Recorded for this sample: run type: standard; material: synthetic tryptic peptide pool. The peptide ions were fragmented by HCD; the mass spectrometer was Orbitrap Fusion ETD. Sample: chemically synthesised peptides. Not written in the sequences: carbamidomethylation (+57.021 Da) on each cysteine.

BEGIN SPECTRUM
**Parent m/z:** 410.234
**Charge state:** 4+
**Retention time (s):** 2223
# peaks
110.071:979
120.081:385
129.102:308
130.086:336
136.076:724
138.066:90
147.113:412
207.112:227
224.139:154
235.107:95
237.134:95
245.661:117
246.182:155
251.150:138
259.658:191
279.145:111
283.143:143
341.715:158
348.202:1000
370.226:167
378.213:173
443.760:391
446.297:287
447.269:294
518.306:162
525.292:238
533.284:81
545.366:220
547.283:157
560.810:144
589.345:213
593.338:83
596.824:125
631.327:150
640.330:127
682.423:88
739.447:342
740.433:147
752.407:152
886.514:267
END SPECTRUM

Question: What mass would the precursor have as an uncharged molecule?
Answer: The expression (m/z − 1.00728) × 4 evaluates to 1636.907 Da.

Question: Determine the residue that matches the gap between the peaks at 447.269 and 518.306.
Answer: The match is alanine (A): gap 71.037, residue mass 71.037.

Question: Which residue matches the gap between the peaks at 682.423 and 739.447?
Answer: The separation is 57.024, consistent with glycine (G) at residue mass 57.021.

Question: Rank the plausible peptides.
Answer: PLHVAAYFGHVSLVK
Confidence: confident, 99%

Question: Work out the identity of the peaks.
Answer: imm(H) 110.071; imm(F) 120.081; y1-H2O 129.102; y1-NH3 130.086; imm(Y) 136.076; y1 147.113; internal-AY-CO 207.112; b4^2 224.139; internal-AY 235.107; internal-HV 237.134; y2 246.182; internal-LH 251.150; b5^2 259.658; y6^2 341.715; b3 348.202; y7^2 370.226; y8^2 443.760; y4 446.297; b4 447.269; b5 518.306; y9^2 525.292; y5 545.366; b10^2 547.283; y10^2 560.810; b6 589.345; b12-H2O^2 631.327; b12^2 640.330; y6 682.423; y7 739.447; b7 752.407; y8 886.514

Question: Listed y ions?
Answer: y1, y2, y4, y5, y6, y7, y8, y9 and y10.

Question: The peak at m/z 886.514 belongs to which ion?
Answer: You are looking at y8 at m/z 886.514, which corresponds to the last 8 residues (FGHVSLVK), charge 1+.